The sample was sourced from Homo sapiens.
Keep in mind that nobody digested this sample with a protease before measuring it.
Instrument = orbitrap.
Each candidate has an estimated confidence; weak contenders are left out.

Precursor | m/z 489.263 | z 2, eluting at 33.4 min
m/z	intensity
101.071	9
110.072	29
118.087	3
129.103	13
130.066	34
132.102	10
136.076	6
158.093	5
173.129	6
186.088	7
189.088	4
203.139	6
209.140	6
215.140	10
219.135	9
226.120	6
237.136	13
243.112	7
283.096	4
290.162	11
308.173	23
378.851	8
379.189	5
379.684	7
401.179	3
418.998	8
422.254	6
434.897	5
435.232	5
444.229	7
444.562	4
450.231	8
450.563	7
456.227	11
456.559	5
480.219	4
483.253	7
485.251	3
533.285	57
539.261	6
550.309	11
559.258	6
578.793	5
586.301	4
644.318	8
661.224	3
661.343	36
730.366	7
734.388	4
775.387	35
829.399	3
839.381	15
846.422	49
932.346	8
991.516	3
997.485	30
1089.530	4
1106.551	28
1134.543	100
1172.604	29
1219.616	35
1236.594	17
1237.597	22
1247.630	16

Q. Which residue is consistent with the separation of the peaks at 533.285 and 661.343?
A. Measured gap 128.058 versus residue mass 128.059: a match to glutamine (Q).

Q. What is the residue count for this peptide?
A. Its length is 9 residues.

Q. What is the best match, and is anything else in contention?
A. HVAPQQNAL
Confidence in the match: 99%

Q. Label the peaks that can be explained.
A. 132.102 is y1, 203.139 is y2, 237.136 is b2, 308.173 is b3, 533.285 is b5, 661.343 is b6, 775.387 is b7, 846.422 is b8, 290.162 is b3-18, 644.318 is b6-17, 379.189 is b7-18^2, 379.684 is b7-17^2, 829.399 is b8-17, 209.140 is a2, 539.261 is int. PQQNA, 101.071 is imm Q, 110.072 is imm H

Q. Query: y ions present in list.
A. y1 and y2.

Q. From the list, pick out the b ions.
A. b2, b3, b5, b6, b7 and b8.

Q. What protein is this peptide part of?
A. Dual specificity tyrosine-phosphorylation-regulated kinase 1A (DYRK1A, Q13627), residues 590 to 598.